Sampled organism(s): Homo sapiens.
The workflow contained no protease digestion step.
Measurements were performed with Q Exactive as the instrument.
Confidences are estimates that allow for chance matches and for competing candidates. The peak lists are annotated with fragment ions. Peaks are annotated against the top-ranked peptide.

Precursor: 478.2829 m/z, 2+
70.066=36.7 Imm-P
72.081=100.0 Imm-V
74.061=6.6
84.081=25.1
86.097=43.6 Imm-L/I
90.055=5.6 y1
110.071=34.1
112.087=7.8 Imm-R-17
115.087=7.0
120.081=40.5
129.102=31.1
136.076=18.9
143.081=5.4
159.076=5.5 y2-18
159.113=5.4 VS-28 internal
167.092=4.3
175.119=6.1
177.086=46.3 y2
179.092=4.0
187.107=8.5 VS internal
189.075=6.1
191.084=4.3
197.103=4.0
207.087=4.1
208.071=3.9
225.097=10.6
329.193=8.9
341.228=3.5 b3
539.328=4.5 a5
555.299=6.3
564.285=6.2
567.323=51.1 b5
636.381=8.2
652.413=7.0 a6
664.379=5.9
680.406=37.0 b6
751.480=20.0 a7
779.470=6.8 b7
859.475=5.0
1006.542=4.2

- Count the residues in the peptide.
  It has 9 residues.

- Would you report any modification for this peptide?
  None to report.

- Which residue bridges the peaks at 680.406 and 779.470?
  Here the gap is 99.064, a match for valine (V) with its residue mass of 99.068.

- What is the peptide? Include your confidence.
  #1 RLAPEIVSA (confidence 0.95)

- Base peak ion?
  You are looking at Imm-V at m/z 72.081, which corresponds to the immonium ion of valine.